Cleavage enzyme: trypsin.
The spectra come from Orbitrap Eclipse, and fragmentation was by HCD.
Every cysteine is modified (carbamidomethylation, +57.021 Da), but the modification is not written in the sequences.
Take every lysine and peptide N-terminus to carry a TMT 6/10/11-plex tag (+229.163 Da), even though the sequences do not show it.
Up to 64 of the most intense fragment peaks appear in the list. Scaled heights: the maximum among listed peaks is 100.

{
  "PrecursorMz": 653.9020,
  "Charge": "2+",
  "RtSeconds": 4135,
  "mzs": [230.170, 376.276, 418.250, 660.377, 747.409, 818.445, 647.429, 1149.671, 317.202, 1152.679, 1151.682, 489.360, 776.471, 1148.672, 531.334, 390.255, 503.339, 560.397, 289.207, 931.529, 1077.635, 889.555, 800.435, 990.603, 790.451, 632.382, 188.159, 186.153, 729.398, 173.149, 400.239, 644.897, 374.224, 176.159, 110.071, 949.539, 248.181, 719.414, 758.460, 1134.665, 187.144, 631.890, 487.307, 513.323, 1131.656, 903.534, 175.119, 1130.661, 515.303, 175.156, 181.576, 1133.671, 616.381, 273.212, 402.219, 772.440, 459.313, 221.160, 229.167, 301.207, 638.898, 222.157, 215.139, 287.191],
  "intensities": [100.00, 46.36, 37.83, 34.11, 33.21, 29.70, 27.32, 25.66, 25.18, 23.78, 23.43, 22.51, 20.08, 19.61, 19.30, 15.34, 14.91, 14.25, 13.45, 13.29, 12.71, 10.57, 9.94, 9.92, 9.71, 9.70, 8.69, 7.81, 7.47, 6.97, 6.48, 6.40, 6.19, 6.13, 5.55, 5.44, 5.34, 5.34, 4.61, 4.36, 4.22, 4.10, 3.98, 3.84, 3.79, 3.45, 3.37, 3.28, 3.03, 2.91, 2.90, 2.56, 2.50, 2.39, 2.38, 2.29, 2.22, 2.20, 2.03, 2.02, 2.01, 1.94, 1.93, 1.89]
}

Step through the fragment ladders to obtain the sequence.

Precursor m/z 653.9020, charge 2+, neutral mass 1305.789 Da.

y series, read from the C-terminus, starting from water plus a proton (19.018):
y1 376.276: +357.258 = K(+229.16)
y2 489.360: +113.084 = L/I
y3 560.397: +71.037 = A
y4 647.429: +87.032 = S
y5 776.471: +129.042 = E
y6 889.555: +113.084 = L/I
y7 990.603: +101.048 = T
Delta mass, final y ion to intact peptide (MH+): 316.19 = S with the terminal +229.16

In the b series, reading runs from the N-terminus and begins at a proton (1.007):
b1 317.202: +316.195 = S with the terminal +229.16
b2 418.250: +101.048 = T
b3 531.334: +113.084 = L/I
b4 660.377: +129.043 = E
b5 747.409: +87.032 = S
b6 818.445: +71.036 = A
b7 931.529: +113.084 = L/I
Whole peptide (MH+, less water) minus the last b ion: 357.26 = K(+229.16)

Sequence matched: STIESALK (theoretical mass 1305.791 Da). Telling L from I takes more than these masses.

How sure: 0.99
Fragment assignments:
| m/z | ion |
|---|---|
| 376.276 | y1 |
| 489.360 | y2 |
| 560.397 | y3 |
| 647.429 | y4 |
| 776.471 | y5 |
| 889.555 | y6 |
| 990.603 | y7 |
| 317.202 | b1 |
| 418.250 | b2 |
| 531.334 | b3 |
| 660.377 | b4 |
| 747.409 | b5 |
| 818.445 | b6 |
| 931.529 | b7 |
| 758.460 | y5-H2O |
| 400.239 | b2-H2O |
| 513.323 | b3-H2O |
| 729.398 | b5-H2O |
| 800.435 | b6-H2O |
| 289.207 | a1 |
| 390.255 | a2 |
| 503.339 | a3 |
| 632.382 | a4 |
| 719.414 | a5 |
| 790.451 | a6 |
| 903.534 | a7 |
| 644.897 | precursor-H2O++ |
| 187.144 | internal TI-CO |
| 215.139 | internal TI |
| 230.170 | whole tag |